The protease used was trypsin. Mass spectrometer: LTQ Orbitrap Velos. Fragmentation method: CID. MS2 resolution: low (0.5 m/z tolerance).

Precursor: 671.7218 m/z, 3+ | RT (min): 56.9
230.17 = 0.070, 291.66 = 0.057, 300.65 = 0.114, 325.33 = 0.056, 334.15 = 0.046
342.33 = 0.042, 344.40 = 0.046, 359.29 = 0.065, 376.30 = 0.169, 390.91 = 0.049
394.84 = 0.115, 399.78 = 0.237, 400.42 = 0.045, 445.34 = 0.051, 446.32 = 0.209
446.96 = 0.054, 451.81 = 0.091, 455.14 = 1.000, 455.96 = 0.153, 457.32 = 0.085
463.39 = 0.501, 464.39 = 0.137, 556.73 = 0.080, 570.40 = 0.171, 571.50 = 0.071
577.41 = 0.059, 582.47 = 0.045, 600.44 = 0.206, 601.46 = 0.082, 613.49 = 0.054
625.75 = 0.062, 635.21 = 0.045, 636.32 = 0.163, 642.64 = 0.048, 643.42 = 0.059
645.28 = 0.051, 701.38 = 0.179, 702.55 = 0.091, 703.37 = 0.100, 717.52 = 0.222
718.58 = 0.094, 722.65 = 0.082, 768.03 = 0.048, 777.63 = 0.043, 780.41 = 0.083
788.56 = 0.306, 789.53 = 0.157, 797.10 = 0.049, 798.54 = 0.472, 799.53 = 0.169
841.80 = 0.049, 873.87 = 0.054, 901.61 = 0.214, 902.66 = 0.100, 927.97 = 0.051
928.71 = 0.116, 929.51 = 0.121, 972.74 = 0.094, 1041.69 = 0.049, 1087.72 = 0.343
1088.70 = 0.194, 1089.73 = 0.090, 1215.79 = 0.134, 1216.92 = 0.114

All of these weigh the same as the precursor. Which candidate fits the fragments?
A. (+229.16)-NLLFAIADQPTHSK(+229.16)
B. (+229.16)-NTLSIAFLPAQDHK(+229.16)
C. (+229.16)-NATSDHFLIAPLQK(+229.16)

Answer: A, (+229.16)-NLLFAIADQPTHSK(+229.16). Matched b and y ions: 20 for A, 5 for B and 4 for C.

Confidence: confident
Ions assigned: 300.65 = y3++ | 344.40 = b1 | 376.30 = y1 | 394.84 = b5++ | 399.78 = y5++ | 445.34 = y2-H2O | 446.32 = y2-NH3 | 457.32 = b2 | 463.39 = y2 | 464.39 = y2 13C | 570.40 = b3 | 571.50 = b3 13C | 582.47 = y3-H2O | 600.44 = y3 | 601.46 = y3 13C | 613.49 = y9++ | 701.38 = y4 | 702.55 = y4 13C | 717.52 = b4 | 718.58 = b4 13C | 722.65 = y11++ | 788.56 = b5 | 789.53 = b5 13C | 798.54 = y5 | 799.53 = y5 13C | 901.61 = b6 | 902.66 = b6 13C | 972.74 = b7 | 1041.69 = y7 | 1087.72 = b8 | 1088.70 = b8 13C | 1215.79 = b9 | 1216.92 = b9 13C